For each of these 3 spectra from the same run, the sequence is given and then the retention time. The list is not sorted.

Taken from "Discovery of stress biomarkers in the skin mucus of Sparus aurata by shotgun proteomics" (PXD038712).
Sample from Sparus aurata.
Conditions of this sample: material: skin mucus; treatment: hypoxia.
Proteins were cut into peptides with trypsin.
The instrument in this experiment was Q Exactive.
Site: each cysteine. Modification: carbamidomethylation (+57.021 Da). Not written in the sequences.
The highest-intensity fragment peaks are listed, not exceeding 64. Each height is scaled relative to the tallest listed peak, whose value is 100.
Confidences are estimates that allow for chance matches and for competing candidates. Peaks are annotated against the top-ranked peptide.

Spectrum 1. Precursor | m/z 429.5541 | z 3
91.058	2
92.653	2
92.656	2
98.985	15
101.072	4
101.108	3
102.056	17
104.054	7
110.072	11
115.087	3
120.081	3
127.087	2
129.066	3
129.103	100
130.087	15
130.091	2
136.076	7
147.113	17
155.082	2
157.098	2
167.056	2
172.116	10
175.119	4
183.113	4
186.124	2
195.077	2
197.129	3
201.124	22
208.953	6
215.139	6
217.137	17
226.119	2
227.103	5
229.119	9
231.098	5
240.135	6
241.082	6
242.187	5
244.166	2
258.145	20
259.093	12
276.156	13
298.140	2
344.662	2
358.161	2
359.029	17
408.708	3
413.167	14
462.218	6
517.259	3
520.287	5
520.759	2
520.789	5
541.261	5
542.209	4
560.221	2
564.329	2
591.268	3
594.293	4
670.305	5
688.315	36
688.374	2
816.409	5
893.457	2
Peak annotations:
* 147.113 = y1 +K
* 276.156 = y2 +E
* 462.218 = y4 +AD
* 591.268 = y5 +E
* 688.315 = y6 +P
* 344.662 = y6^2
* 816.409 = y7 +K
* 408.708 = y7^2
* 594.293 = y10^2 +EEI
* 229.119 = b2 +VE
* 358.161 = b3 +E
* 129.103 = y1-H2O
* 130.087 = y1-NH3
* 258.145 = y2-H2O
* 670.305 = y6-H2O
* 201.124 = a2
* 298.140 = internal-PEA
* 413.167 = internal-PEAD
* 542.209 = internal-PEADE
* 101.108 = immonium K
* 102.056 = immonium E
Rank 1: VEEIKPEADEK (0.99)
Elution time: 19.6 minutes

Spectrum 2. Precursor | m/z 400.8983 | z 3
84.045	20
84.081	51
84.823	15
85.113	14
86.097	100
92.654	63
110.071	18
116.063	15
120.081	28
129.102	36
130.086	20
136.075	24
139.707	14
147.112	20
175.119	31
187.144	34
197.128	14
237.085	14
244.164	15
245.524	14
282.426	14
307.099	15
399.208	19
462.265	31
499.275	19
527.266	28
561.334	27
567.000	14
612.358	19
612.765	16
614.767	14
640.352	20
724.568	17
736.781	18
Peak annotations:
* 175.119 = y1 +R
* 462.265 = y4 +SLS
* 561.334 = y5 +V
* 399.208 = b4
* 527.266 = b5 +Q
* 640.352 = b6 +I
* 499.275 = a5
* 612.358 = a6
* 84.045 = immonium Q-NH3
* 86.097 = immonium L/I
Rank 1: RGNAQIVSLSR (0.99)
Elution time: 28.2 minutes

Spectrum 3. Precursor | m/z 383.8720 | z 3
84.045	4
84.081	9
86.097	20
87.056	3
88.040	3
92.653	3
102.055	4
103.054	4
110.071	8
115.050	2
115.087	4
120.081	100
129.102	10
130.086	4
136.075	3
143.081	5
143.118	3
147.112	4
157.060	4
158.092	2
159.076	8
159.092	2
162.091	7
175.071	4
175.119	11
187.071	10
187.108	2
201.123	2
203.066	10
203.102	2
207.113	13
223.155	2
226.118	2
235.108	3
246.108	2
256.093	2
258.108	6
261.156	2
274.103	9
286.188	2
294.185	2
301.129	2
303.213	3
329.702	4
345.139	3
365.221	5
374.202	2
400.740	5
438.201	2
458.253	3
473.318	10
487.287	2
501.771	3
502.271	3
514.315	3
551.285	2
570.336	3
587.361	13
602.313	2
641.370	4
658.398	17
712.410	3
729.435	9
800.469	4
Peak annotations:
* 175.119 = y1 +R
* 303.213 = y2 +K
* 473.318 = y4 +GI
* 587.361 = y5 +N
* 294.185 = y5^2
* 658.398 = y6 +A
* 329.702 = y6^2
* 729.435 = y7 +A
* 365.221 = y7^2
* 800.469 = y8 +A
* 400.740 = y8^2
* 458.253 = y9^2 +D
* 501.771 = y10^2 +S
* 235.108 = b2 +FS
* 158.092 = y1-NH3
* 286.188 = y2-NH3
* 570.336 = y5-NH3
* 641.370 = y6-NH3
* 712.410 = y7-NH3
* 207.113 = a2
* 115.087 = internal-AA-CO
* 143.081 = internal-AA
* 159.076 = internal-DA-CO
* 175.071 = internal-SD-CO
* 187.071 = internal-DA
* 203.066 = internal-SD
* 256.093 = internal-SDA-H2O
* 258.108 = internal-DAA
* 274.103 = internal-SDA
* 345.139 = internal-SDAA
* 84.081 = immonium K-NH3
* 86.097 = immonium L/I
* 87.056 = immonium N
* 88.040 = immonium D
* 120.081 = immonium F
* 502.271 = y10^2+i
Rank 1: FSDAAANGIKR (0.99)
Elution time: 20.7 minutes